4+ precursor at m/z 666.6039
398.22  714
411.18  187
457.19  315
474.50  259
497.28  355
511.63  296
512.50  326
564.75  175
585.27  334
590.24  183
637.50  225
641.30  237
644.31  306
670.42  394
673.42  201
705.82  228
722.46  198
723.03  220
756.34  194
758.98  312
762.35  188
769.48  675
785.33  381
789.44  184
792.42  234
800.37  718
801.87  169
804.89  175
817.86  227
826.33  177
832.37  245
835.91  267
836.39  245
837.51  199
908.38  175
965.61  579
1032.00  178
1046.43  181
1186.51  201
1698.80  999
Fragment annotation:
| m/z | ion |
|---|---|
| 670.42 | y6 |
| 769.48 | y7 +V |
| 965.61 | y9 +PV |
| 789.44 | y15^2 |
| 723.03 | y20^3 |
| 398.22 | b3 +FLH |
| 497.28 | b4 +V |
| 800.37 | b14^2 |
| 1698.80 | b15 +V |
| 590.24 | internal-PDTFE |
Possible identities:
* FLHVPDTFEGHFDGVPVVLKGPQK (good)
PTMs: none; Elemental formula: C126H187N31O33; Calculated monoisotopic mass: 2662.3908 Da; Precursor mass error: -1.6 ppm; Bonds covered: 7 of 23; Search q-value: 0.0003; Neutral mass: 2662.386 Da; Order not shown by the fragments: F1-H3, P5-E9, G10-G14, P16-V17, L19-K24

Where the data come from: Protein digestion was performed with trypsin.